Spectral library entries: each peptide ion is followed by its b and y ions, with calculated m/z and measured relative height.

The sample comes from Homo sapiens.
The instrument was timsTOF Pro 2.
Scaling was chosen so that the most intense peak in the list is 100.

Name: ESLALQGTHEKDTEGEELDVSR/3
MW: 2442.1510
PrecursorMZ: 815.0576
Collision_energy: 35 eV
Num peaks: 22
330.166 100 b3
361.219 38 y3
401.203 66 b4
514.287 43 b5
589.330 48 y5
642.346 29 b6
655.323 53 b12²⁺
689.328 60 y12²⁺
718.373 39 y6
770.368 72 b14²⁺
800.415 45 b8
847.416 25 y7
863.400 56 b16²⁺
901.414 62 y16²⁺
904.437 28 y8
965.443 25 y17²⁺
984.463 25 b18²⁺
1021.985 43 y18²⁺
1057.503 64 y19²⁺
1134.527 49 y10
1157.562 53 y21²⁺
1249.554 15 y11

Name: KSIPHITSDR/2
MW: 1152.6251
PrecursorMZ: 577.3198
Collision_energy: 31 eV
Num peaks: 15
290.146 20 y2
329.218 29 b3
377.178 22 y3
426.271 21 b4
478.226 21 y4
563.330 11 b5
591.310 25 y5
676.414 22 b6
728.369 32 y6
777.462 13 b7
825.421 100 y7
864.494 4 b8
938.505 19 y8
979.521 26 b9
1025.537 28 y9

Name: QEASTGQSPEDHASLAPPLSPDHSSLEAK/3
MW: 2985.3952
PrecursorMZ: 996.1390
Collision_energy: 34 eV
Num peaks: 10
416.178 85 b4
492.243 14 y9²⁺
689.354 51 y13²⁺
713.297 35 b14²⁺
805.358 100 b16²⁺
853.884 57 b17²⁺
928.979 15 y18²⁺
983.479 74 y9
1070.511 15 y10
1099.540 69 y21²⁺

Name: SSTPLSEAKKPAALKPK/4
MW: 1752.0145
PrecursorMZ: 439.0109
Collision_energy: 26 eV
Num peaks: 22
244.166 33 y2
276.119 20 b3
278.694 36 y5²⁺
362.739 46 y7²⁺
372.261 31 y3
373.172 29 b4
426.787 45 y8²⁺
485.345 9 y4
515.282 28 b10²⁺
526.353 26 y10²⁺
556.382 35 y5
563.809 4 b11²⁺
573.288 14 b6
590.874 26 y11²⁺
627.419 23 y6
634.390 41 y12²⁺
690.932 100 y13²⁺
724.472 73 y7
739.459 42 y14²⁺
755.435 19 b15²⁺
852.567 25 y8
980.661 25 y9

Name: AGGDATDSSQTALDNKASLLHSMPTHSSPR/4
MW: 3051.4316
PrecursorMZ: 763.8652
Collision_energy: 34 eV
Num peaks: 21
301.114 70 b4
372.151 84 b5
391.201 95 y7²⁺
446.236 30 y4
473.199 100 b6
568.767 71 y10²⁺
583.295 45 y5
588.226 25 b7
675.258 25 b8
725.367 59 y13²⁺
760.886 56 y14²⁺
762.290 55 b9
781.395 35 y7
912.436 57 y8
939.468 50 y17²⁺
996.010 44 y18²⁺
999.468 59 y9
1031.529 48 y19²⁺
1082.052 36 y20²⁺
1136.527 61 y10
1136.529 21 b23²⁺

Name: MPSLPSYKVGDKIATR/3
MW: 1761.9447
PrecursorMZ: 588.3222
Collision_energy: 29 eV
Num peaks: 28
229.101 17 b2
316.133 17 b3
347.204 21 y3
429.217 29 b4
452.733 3 b8²⁺
460.288 12 y4
494.301 12 y9²⁺
526.269 17 b5
575.833 18 y10²⁺
588.292 12 b11²⁺
588.383 11 y5
613.301 12 b6
619.349 19 y11²⁺
652.339 28 b12²⁺
667.875 100 y12²⁺
703.410 3 y6
724.417 34 y13²⁺
760.431 7 y7
767.933 71 y14²⁺
776.365 3 b7
794.924 6 b15²⁺
816.459 59 y15²⁺
859.500 7 y8
987.595 8 y9
1003.528 12 b9
1060.550 10 b10
1175.577 16 b11
1237.690 11 y11

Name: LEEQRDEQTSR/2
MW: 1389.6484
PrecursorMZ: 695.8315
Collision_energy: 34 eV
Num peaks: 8
491.257 62 y4
620.300 85 y5
656.336 100 b5
735.327 57 y6
771.363 28 b6
900.406 12 b7
1028.464 24 b8
1129.512 44 b9

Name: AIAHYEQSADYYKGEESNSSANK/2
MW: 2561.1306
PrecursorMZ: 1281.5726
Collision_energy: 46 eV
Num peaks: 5
506.257 100 y5
556.288 70 b5
620.300 52 y6
685.330 25 b6
1412.612 52 b12

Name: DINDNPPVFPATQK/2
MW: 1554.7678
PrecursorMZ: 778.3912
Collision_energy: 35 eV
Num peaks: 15
229.118 96 b2
275.171 82 y2
343.161 69 b3
447.256 53 y4
458.188 55 b4
544.309 100 y5
572.231 90 b5
669.284 41 b6
691.377 50 y6
766.337 77 b7
865.405 57 b8
887.499 66 y8
984.551 36 y9
1012.473 42 b9
1098.594 13 y10